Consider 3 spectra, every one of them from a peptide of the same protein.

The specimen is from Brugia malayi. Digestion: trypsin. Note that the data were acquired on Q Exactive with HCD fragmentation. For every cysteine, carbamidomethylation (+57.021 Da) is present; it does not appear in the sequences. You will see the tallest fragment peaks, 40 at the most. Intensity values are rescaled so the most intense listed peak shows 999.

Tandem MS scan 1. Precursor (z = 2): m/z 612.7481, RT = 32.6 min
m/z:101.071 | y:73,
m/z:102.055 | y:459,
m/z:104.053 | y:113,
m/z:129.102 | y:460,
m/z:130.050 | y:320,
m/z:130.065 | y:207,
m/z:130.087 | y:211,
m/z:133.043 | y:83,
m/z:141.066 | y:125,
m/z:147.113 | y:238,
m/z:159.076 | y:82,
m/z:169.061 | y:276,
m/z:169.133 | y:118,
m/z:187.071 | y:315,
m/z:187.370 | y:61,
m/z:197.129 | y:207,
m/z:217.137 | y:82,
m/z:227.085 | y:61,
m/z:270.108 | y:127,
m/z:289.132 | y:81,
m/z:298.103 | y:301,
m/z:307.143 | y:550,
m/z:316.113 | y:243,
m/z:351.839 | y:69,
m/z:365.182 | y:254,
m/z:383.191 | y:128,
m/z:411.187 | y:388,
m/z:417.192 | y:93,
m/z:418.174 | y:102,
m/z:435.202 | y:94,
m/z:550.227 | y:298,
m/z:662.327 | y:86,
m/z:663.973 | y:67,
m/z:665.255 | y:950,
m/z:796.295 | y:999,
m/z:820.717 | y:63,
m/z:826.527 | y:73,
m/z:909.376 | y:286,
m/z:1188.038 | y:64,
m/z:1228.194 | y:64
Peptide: EGELMDDQCK [0.99]
Identified fragments: y6 = 796.295 | y5 = 665.255 | y2 = 307.143 | y1-H2O = 129.102 | a1 = 102.055 | b4-H2O = 411.187 | b2 = 187.071 | b3-H2O = 298.103 | y4 = 550.227 | y7 = 909.376 | b2-H2O = 169.061 | b3 = 316.113 | y1 = 147.113 | y1-NH3 = 130.087 | Imm-M = 104.053 | y3-NH3 = 418.174 | y3 = 435.202 | y3-H2O = 417.192 | Imm-C(cam) = 133.043 | a2 = 159.076 | y2-H2O = 289.132 | Imm-Q = 101.071

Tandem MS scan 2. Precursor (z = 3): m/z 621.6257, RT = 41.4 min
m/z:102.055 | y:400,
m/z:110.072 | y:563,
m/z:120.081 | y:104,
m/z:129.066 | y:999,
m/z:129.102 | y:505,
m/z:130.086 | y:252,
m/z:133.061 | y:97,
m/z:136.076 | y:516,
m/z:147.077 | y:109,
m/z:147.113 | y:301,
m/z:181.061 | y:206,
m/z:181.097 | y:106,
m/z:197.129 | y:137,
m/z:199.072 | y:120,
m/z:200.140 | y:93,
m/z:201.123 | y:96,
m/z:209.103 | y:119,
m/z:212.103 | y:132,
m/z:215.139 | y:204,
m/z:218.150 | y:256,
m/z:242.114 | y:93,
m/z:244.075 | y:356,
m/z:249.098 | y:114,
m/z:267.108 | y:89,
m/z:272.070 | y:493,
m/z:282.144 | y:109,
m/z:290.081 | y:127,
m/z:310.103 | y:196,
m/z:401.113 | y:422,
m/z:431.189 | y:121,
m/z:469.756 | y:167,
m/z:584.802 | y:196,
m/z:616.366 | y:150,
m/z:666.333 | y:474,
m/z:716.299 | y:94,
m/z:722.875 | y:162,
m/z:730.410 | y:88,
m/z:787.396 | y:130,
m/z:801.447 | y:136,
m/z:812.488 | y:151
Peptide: ECEIYTEHANPTTVAK [0.99]
Identified fragments: Imm-H = 110.072 | Imm-Y = 136.076 | y1-H2O = 129.102 | b2-H2O = 272.070 | y12++ = 666.333 | b3-H2O = 401.113 | a1 = 102.055 | y1 = 147.113 | y2 = 218.150 | y1-NH3 = 130.086 | y11++ = 584.802 | y9++ = 469.756 | y13++ = 722.875 | y6 = 616.366 | y8 = 801.447 | int. NP = 212.103 | y14++ = 787.396 | b2 = 290.081 | int. HA = 209.103 | int. EH-H2O = 249.098 | y2-NH3 = 201.123 | y2-H2O = 200.140 | int. EH = 267.108 | y7 = 730.410

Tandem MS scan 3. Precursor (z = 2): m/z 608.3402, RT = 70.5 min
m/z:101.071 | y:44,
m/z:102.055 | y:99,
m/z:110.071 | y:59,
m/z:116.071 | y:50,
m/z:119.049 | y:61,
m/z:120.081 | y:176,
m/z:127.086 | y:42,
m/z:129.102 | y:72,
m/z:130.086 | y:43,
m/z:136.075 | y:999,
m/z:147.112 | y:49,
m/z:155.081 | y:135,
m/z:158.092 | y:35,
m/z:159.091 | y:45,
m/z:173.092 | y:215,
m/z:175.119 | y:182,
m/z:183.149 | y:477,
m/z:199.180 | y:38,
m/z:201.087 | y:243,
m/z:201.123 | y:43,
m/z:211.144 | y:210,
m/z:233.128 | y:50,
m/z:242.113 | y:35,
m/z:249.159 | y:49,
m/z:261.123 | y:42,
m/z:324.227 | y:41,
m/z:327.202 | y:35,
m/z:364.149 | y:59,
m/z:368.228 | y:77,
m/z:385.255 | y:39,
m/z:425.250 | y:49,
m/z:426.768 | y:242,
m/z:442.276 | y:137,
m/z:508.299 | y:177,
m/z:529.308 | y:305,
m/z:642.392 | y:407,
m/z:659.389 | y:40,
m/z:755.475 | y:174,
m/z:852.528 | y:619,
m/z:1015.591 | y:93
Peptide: AEYPILSGPIR [0.99]
Identified fragments: Imm-Y = 136.075 | y8 = 852.528 | int. PI-CO = 183.149 | y6 = 642.392 | y5 = 529.308 | b2 = 201.087 | y8++ = 426.768 | a2 = 173.092 | int. PI = 211.144 | y1 = 175.119 | y9++ = 508.299 | y7 = 755.475 | y4 = 442.276 | int. GP = 155.081 | Imm-E = 102.055 | y9 = 1015.591 | y3-NH3 = 368.228 | b3 = 364.149 | int. YP-CO = 233.128 | y4-NH3 = 425.250 | int. LS = 201.123 | int. GP-CO = 127.086 | int. YP = 261.123 | int. PIL = 324.227 | y3 = 385.255 | int. SGP = 242.113 | y1-NH3 = 158.092

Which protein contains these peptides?
Actin-interacting protein 1 (Bm13695, A0A0K0IYL8).

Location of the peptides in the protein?
ECEIYTEHANPTTVAK (54-69), AEYPILSGPIR (100-110), EGELMDDQCK (228-237).

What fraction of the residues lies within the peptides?
That is 37 of 614 residues, so 6%.